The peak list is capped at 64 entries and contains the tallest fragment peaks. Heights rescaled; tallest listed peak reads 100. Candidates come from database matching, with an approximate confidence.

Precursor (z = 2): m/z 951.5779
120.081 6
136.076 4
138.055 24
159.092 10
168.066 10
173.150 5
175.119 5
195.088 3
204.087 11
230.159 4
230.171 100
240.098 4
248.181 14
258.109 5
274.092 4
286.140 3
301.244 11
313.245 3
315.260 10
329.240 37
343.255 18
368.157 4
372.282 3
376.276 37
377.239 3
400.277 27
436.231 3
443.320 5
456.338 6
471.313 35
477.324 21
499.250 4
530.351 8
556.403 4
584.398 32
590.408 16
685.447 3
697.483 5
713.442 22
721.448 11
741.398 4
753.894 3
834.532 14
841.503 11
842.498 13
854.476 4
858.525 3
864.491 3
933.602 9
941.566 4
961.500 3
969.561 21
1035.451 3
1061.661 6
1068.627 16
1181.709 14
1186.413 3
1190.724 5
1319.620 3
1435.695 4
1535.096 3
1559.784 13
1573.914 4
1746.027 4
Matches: {"[+229.1629]-VAALEQQVLMLTK[+229.1629]": 0.99}
Monoisotopic mass: 1901.1426 Da; Error: -0.7 ppm; Matched intensity: 67%; Bond coverage: 12 of 12; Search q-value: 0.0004; Source protein: TBC1 domain family member 2A (TBC1D2, Q9BYX2); Protein positions: 308-320; Measured neutral mass: 1901.141 Da
Matched peaks: 376.276 y1 +K[+229.1629], 477.324 y2 +T, 590.408 y3 +L, 721.448 y4 +M, 834.532 y5 +L, 933.602 y6 +V, 1061.661 y7 +Q, 1573.914 y12, 329.240 b1 +[+229.1629]-V, 400.277 b2 +A, 471.313 b3 +A, 584.398 b4 +L, 713.442 b5 +E, 841.503 b6 +Q, 969.561 b7 +Q, 1068.627 b8 +V, 1181.709 b9 +L, 301.244 a1, 372.282 a2, 443.320 a3, 556.403 a4, 685.447 a5, 941.566 a7, 240.098 int. EQ-H2O, 258.109 int. EQ, 499.250 int. LEQQ, 230.171 whole tag

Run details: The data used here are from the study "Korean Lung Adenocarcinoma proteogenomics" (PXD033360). The sample material stems from Homo sapiens. Sample conditions: material: lung tissue; clinical group: never-smoker lung adenocarcinoma without EGFR or ALK alteration; extract: tryptic peptides, high-pH reversed-phase fraction, global proteome; fraction: 20. Proteins were cut into peptides with trypsin. Peptides were fragmented with HCD and the spectra were recorded on Q Exactive.